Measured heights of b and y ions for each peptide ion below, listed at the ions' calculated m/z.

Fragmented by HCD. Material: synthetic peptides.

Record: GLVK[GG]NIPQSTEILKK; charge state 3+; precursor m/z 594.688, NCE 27
147.113 | 70 (y1)
171.113 | 170 (b2)
270.181 | 120 (b3)
275.208 | 40 (y2)
366.237 | 30 (y6++)
388.292 | 30 (y3)
409.753 | 60 (y7++)
473.782 | 20 (y8++)
501.376 | 80 (y4)
512.319 | 110 (b4)
522.308 | 1000 (y9++)
578.850 | 70 (y10++)
626.362 | 140 (b5)
630.419 | 70 (y5)
635.872 | 120 (y11++)
731.466 | 90 (y6)
739.446 | 380 (b6)
756.941 | 660 (y12++)
806.475 | 620 (y13++)
818.498 | 360 (y7)
946.557 | 160 (y8)
964.557 | 30 (b8)
1043.609 | 510 (y9)
1270.737 | 40 (y11)

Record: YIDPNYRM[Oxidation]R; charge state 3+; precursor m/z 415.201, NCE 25
175.119 | 20 (y1)
277.155 | 40 (b2)
378.185 | 10 (y5++)
392.182 | 20 (b3)
426.711 | 1000 (y6++)
484.224 | 670 (y7++)
540.766 | 330 (y8++)

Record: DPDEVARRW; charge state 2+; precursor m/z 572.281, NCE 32
205.097 | 20 (y1)
213.087 | 20 (b2)
344.206 | 20 (y5++)
408.727 | 160 (y6++)
457.157 | 10 (b4)
466.241 | 20 (y7++)
514.767 | 1000 (y8++)